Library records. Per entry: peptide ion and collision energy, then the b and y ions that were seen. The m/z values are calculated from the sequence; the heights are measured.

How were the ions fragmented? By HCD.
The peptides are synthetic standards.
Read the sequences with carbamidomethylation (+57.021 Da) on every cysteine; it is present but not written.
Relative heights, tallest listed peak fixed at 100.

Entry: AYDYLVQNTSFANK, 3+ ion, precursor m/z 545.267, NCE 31
(131.0815, 65%)[y2++] (147.1128, 100%)[y1+] (235.1077, 48%)[b2+] (240.1343, 63%)[y4++]
(261.1557, 66%)[y2+] (332.1928, 21%)[y3+] (350.1347, 47%)[b3+] (479.2613, 56%)[y4+]
(513.1980, 26%)[b4+] (561.3011, 17%)[y10++] (566.2933, 34%)[y5+] (626.2820, 19%)[b5+]
(667.3409, 24%)[y6+] (781.3839, 58%)[y7+] (853.4091, 7%)[b7+] (909.4424, 17%)[y8+]

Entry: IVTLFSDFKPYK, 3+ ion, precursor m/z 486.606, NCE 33
(147.1128, 36%)[y1+] (213.1598, 47%)[b2+] (310.1761, 11%)[y2+] (314.2074, 22%)[b3+]
(341.6998, 7%)[y5++] (399.2133, 3%)[y6++] (407.2289, 99%)[y3+] (442.7292, 11%)[y7++]
(516.2635, 27%)[y8++] (535.3239, 16%)[y4+] (623.3293, 6%)[y10++] (682.3923, 31%)[y5+]
(797.4192, 25%)[y6+] (884.4512, 71%)[y7+] (1031.5197, 100%)[y8+] (1144.6038, 10%)[y9+]

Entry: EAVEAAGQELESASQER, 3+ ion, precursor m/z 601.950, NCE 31
(175.1190, 100%)[y1+] (201.0870, 19%)[b2+] (260.1297, 4%)[y4++] (300.1554, 13%)[b3+]
(304.1616, 20%)[y2+] (339.1643, 1%)[y6++] (432.2201, 4%)[y3+] (460.2276, 10%)[y8++]
(500.2351, 8%)[b5+] (519.2521, 32%)[y4+] (571.2722, 13%)[b6+] (590.2892, 51%)[y5+]
(628.2937, 1%)[b7+] (677.3213, 59%)[y6+] (756.3522, 2%)[b8+] (806.3639, 48%)[y7+]
(885.3948, 22%)[b9+] (919.4479, 13%)[y8+] (998.4789, 1%)[b10+] (1048.4906, 10%)[y9+]

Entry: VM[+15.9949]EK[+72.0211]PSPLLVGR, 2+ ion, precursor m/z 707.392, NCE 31
(175.1190, 13%)[y1+] (232.1404, 13%)[y2+] (247.1111, 27%)[b2+] (331.2088, 12%)[y3+]
(371.2345, 7%)[y7++] (376.1537, 26%)[b3+] (419.7609, 4%)[y8++] (429.2073, 3%)[b7++]
(444.2929, 3%)[y4+] (576.2698, 20%)[b4+] (584.3402, 3%)[y10++] (620.3363, 1%)[b11++]
(654.4297, 4%)[y6+] (741.4617, 5%)[y7+] (838.5145, 100%)[y8+] (1038.6306, 10%)[y9+]
(1083.5754, 1%)[b9+] (1167.6732, 28%)[y10+]